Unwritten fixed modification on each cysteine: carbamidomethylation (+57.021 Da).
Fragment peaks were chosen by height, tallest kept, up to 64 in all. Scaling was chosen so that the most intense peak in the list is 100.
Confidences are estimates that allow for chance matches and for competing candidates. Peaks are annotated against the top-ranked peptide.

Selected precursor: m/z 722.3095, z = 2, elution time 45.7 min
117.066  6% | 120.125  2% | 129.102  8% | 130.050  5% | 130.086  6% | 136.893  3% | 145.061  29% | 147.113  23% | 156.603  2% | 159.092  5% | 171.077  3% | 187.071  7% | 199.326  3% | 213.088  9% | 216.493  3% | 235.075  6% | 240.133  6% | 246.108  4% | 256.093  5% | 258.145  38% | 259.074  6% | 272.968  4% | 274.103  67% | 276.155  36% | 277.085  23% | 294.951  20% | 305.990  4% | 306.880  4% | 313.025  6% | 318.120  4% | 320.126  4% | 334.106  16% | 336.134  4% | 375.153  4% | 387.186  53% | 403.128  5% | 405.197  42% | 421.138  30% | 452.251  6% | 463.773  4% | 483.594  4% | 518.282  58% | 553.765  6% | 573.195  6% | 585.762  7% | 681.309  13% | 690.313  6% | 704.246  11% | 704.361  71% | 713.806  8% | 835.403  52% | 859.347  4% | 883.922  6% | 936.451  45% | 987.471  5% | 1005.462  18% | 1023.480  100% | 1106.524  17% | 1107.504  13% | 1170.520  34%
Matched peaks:
147.113: y1 +K
276.155: y2 +E
405.197: y3 +E
518.282: y4 +L
704.361: y5 +W
835.403: y6 +M
936.451: y7 +T
1023.480: y8 +S
1170.520: y9 +M[+15.9949]
585.762: y9^2
145.061: b2 +SG
274.103: b3 +E
421.138: b4 +M[+15.9949]
129.102: y1-H2O
130.086: y1-NH3
258.145: y2-H2O
387.186: y3-H2O
1005.462: y8-H2O
1106.524: y9-CH4SO
553.765: y9-CH4SO^2
256.093: b3-H2O
403.128: b4-H2O
117.066: a2
246.108: a3
690.313: parent-CH4SO^2
187.071: internal-GE
235.075: internal-M[+15.9949]S
259.074: internal-EM[+15.9949]-H2O
277.085: internal-EM[+15.9949]
320.126: internal-STM
334.106: internal-GEM[+15.9949]
159.092: immonium W
Best hit: SGEM[+15.9949]STMWLEEK [0.99]
Modifications: oxidation on M4; Elemental formula: C60H94N14O23S2; Theoretical neutral mass: 1442.6058 Da; Cleavages seen: 10 of 11; Protein: Zinc finger protein 18 (ZNF18, P17022); Protein positions: 379-390; Protein's organism: Homo sapiens; Precursor neutral mass: 1442.604 Da

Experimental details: In terms of species, the sample is from Homo sapiens. MS/MS fragmentation: HCD.